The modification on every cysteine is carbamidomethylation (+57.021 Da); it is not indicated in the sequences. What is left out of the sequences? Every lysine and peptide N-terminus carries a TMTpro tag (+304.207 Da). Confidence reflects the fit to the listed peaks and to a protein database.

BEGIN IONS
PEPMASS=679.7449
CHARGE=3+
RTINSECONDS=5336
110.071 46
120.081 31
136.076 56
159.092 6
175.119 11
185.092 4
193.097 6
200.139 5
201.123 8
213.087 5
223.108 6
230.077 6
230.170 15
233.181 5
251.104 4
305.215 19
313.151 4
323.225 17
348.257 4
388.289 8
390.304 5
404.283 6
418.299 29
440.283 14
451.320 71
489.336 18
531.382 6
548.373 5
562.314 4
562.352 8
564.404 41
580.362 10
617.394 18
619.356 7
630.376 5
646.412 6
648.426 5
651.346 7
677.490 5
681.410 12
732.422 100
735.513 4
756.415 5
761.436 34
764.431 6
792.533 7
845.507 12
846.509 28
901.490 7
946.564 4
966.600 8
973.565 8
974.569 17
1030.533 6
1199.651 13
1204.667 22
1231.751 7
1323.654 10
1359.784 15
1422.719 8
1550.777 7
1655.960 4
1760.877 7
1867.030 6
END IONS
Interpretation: LAQDIQVSSGGILK
Match probability: 99%
Precursor error: +0.1 ppm; Source protein: Ectonucleoside triphosphate diphosphohydrolase 1 (Entpd1, P97687); Residues: 265-278; Taxon: Rattus norvegicus; Stretches of unproven order: V7-G11
Annotation: cleaved tag (305.215), a1 (390.304), b1 (418.299), y1 (451.320), b2 (489.336), y2 (564.404), b3 (617.394), y3 (677.490), b4 (732.422), b5 (845.507), b6 (973.565)

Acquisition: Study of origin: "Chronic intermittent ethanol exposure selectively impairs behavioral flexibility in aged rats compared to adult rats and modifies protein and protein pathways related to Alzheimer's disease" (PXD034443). Sample origin: Rattus norvegicus. Conditions of this sample: material: hippocampus; time: young adult (8 weeks old at start); tmt mix: ethanol gavage and water gavage rats; fraction: 9. Proteolytic enzyme: trypsin. The peptides were measured on Q Exactive HF.